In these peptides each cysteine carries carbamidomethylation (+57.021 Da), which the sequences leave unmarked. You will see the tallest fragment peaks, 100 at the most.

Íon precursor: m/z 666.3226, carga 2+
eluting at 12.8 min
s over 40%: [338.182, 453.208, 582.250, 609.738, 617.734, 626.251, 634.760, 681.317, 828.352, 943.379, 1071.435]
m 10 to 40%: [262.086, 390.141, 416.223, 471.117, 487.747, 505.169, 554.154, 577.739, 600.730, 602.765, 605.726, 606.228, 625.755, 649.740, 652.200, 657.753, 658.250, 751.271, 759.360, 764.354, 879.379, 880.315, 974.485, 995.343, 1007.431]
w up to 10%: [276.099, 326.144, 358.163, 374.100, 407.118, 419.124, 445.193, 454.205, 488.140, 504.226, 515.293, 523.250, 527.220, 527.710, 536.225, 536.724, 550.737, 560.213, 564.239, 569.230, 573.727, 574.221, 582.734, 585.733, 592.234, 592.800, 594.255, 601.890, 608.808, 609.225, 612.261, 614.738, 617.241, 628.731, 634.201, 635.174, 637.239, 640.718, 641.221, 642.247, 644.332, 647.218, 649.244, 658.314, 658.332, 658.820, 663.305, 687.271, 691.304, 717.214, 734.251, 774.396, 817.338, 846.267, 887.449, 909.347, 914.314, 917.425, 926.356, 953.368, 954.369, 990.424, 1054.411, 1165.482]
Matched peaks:
- y4, 416.22
- y5 +V, 515.29
- y6 +E, 644.33
- y7 +D, 759.36
- y8 +K, 887.45
- y9 +S, 974.49
- y9++, 487.75
- y11++ +LE, 608.81
- b3 +DLE, 358.16
- b4 +S, 445.19
Best match: DLESKDEVPGSR
Estimated probability: 90%
Mods: none; Error: -4.4 ppm; Intensity explained: 8%; Bond coverage: 7 of 11; Protein: Pericentrin (PCNT, O95613); Protein positions: 2940-2951; Species: Homo sapiens; Neutral mass: 1330.631 Da; Order taken from the database: L2-E3, P9-R12
Probable co-eluting peptide: NM[+15.9949]QDM[+15.9949]VEDYR [z=2] - b2 262.09, y2 338.18, b3 390.14, y3 453.21, b4 505.17, y4 582.25, b5 652.20, y5 681.32, b6 751.27, y6 828.35, b7 880.32, y7 943.38, b8 995.34, y8 1071.44

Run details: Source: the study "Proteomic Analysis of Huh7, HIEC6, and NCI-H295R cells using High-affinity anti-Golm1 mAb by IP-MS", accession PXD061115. Origin (species): Homo sapiens. Sample details: strain: HIEC-6; treatment: control IgG pull-down; extract: immunoprecipitation. Proteins were cut into peptides with trypsin. Tandem mass spectra were obtained on Bruker Daltonics timsTOF series.